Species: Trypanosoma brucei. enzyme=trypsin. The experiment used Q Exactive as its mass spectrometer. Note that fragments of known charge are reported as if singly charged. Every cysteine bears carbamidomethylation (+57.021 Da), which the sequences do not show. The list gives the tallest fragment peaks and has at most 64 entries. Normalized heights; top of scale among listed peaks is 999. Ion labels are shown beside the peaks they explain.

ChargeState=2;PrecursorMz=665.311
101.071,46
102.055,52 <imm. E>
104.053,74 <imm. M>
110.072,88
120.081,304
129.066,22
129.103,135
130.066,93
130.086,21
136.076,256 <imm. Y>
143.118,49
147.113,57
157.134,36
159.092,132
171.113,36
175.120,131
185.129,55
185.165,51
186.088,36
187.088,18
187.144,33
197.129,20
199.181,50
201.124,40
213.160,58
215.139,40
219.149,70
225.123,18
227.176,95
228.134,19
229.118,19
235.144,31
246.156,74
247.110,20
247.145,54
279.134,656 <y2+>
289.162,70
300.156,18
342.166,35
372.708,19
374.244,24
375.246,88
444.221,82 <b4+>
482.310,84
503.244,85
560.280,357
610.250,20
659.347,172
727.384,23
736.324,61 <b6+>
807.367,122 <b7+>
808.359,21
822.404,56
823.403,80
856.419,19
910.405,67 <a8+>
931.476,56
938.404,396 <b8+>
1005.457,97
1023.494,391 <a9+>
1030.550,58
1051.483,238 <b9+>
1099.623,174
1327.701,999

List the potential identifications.
1) RTADYEAMIPY: confident

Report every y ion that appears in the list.
y2.